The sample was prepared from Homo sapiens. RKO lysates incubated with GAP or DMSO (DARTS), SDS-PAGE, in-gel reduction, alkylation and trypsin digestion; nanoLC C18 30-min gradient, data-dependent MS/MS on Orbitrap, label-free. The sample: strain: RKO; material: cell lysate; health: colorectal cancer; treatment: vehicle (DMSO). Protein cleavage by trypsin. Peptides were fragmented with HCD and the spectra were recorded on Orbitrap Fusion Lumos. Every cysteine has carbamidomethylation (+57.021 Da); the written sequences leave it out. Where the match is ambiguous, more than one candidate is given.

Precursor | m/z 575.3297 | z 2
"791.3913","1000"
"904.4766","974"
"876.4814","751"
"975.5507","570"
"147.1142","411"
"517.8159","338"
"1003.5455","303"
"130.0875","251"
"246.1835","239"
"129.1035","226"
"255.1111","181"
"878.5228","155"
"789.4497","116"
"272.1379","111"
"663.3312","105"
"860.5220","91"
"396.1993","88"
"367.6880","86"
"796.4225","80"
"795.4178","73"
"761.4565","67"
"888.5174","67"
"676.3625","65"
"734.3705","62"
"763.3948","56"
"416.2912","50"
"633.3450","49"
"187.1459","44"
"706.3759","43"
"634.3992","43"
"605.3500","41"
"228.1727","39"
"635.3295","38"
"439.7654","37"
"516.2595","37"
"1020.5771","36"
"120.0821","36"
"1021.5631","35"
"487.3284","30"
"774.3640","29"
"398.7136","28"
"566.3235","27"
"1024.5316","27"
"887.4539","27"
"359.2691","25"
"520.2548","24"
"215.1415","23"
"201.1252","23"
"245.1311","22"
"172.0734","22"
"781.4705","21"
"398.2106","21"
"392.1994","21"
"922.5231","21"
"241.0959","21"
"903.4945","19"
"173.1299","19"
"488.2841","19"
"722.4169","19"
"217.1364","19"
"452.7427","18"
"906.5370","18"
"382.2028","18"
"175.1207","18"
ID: DRPFFAGLVK 0.99
Theoretical neutral mass: 1148.6342 Da; Precursor neutral mass: 1148.645 Da; Residues the ladder does not order: none
Fragment ions: 120.0821 -> Imm-F, 129.1035 -> y1-H2O, 130.0875 -> y1-NH3, 147.1142 -> y1, 217.1364 -> internal-PF-CO, 228.1727 -> y2-H2O, 245.1311 -> internal-PF, 246.1835 -> y2, 255.1111 -> b2-NH3, 272.1379 -> b2, 359.2691 -> y3, 367.6880 -> b6 2+, 392.1994 -> internal-PFF, 396.1993 -> b7 2+, 416.2912 -> y4, 439.7654 -> y8 2+, 452.7427 -> b8 2+, 487.3284 -> y5, 516.2595 -> b4, 517.8159 -> y9 2+, 566.3235 -> precursor-H2O 2+, 633.3450 -> internal-PFFAGL, 634.3992 -> y6, 663.3312 -> b5, 706.3759 -> a6, 734.3705 -> b6, 763.3948 -> a7, 774.3640 -> b7-NH3, 781.4705 -> y7, 791.3913 -> b7, 876.4814 -> a8, 878.5228 -> y8, 887.4539 -> b8-NH3, 904.4766 -> b8, 975.5507 -> a9, 1003.5455 -> b9